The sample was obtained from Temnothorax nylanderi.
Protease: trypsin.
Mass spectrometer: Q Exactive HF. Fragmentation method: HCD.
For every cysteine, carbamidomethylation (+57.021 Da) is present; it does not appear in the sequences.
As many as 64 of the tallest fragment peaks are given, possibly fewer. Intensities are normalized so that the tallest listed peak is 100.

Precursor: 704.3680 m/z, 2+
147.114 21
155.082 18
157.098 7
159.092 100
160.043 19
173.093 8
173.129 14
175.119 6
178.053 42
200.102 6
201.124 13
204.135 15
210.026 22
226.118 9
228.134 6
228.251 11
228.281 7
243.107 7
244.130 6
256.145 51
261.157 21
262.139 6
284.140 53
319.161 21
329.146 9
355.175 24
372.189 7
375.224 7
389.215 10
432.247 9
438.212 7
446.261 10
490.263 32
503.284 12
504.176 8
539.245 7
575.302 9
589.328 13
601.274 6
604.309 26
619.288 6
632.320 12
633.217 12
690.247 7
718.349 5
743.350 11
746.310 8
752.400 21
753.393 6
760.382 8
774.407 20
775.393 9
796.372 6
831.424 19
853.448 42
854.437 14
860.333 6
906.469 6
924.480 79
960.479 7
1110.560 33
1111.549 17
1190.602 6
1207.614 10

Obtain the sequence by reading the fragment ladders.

The precursor has m/z 704.3680 and charge 2+, which gives a neutral mass of 1406.721 Da.

Here is the y series, read from the C-terminus and starting from water plus a proton (19.018):
y1 147.114: +128.096 = K
y2 261.157: +114.043 = N
y3 389.215: +128.058 = Q
y4 490.263: +101.048 = T
y5 589.328: +99.065 = V
y6 752.400: +163.072 = Y
y7 853.448: +101.048 = T
y8 924.480: +71.032 = A
y9 1110.560: +186.080 = W
y10 1207.614: +97.054 = P
Beyond the last y ion, up to the whole peptide (MH+): 200.11 = a gap that may be L/I + S, or T + V (this step gives no order)

Partial sequence: (200.11 Da)PWATYVTQNK.

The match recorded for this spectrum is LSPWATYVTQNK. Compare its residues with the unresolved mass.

- LS: calculated 200.116, observed 200.11
Whole peptide: calculated 1406.719 Da, measured 1406.721.

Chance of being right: 0.99
Peak identities: 147.11 -> y1; 155.08 -> int AT-H2O; 159.09 -> Imm-W; 173.09 -> int AT; 173.13 -> a2; 201.12 -> b2; 243.11 -> int QN; 244.13 -> y2-NH3; 256.15 -> int PW-CO; 261.16 -> y2; 284.14 -> int PW; 355.18 -> int PWA; 372.19 -> y3-NH3; 389.22 -> y3; 490.26 -> y4; 589.33 -> y5; 604.31 -> y10(2+); 619.29 -> int PWATY; 752.40 -> y6; 853.45 -> y7; 906.47 -> y8-H2O; 924.48 -> y8; 1110.56 -> y9; 1207.61 -> y10